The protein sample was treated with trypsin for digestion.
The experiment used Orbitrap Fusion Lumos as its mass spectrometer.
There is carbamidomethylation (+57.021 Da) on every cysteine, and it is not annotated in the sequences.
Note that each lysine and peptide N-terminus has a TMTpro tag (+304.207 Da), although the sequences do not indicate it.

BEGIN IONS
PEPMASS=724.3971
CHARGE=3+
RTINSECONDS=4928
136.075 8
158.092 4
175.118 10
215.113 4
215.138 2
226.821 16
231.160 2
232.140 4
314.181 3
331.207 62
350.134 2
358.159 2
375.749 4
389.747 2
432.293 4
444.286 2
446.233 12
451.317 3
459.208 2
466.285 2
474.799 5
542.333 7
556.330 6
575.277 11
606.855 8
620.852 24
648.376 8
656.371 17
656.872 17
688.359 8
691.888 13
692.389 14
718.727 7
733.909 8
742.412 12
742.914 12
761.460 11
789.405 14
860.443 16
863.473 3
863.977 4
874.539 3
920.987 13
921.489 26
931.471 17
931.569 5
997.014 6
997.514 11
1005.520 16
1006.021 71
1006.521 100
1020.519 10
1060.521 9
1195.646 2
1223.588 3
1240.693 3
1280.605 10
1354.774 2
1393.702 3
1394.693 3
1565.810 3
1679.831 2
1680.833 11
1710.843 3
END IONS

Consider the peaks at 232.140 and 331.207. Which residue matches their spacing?
The distance between the peaks is 99.067, which fits the residue mass of valine (V), 99.068.

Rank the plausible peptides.
RFGLLGYEAATLEDVGR - 99%

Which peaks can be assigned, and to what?
175.118	y1
232.140	y2
331.207	y3
446.233	y4
575.277	y5
688.359	y6
789.405	y7
860.443	y8
931.471	y9
1060.521	y10
1223.588	y11
1280.605	y12
231.160	b1^2
389.747	b4^2
474.799	b6^2
556.330	b7^2
1240.693	b8
620.852	b8^2
656.371	b9^2
691.888	b10^2
742.412	b11^2
863.473	b13^2
920.987	b14^2
158.092	y1-NH3
215.113	y2-NH3
314.181	y3-NH3
648.376	b3-NH3
761.460	b4-NH3
874.539	b5-NH3
931.569	b6-NH3
466.285	b6-NH3^2
215.138	int(TL)
350.134	int(GYE)
358.159	int(LED)
459.208	int(TLED)
136.075	immonium Y
656.872	b9^2 iso1
692.389	b10^2 iso1
742.914	b11^2 iso1
863.977	b13^2 iso1
921.489	b14^2 iso1

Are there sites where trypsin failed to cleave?
The count is 1, after R1.

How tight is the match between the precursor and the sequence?
Theory gives m/z 724.3975; the error is then -0.6 ppm.

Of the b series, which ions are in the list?
b1, b4, b6, b7, b8, b9, b10, b11, b13 and b14.

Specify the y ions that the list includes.
y1, y2, y3, y4, y5, y6, y7, y8, y9, y10, y11 and y12.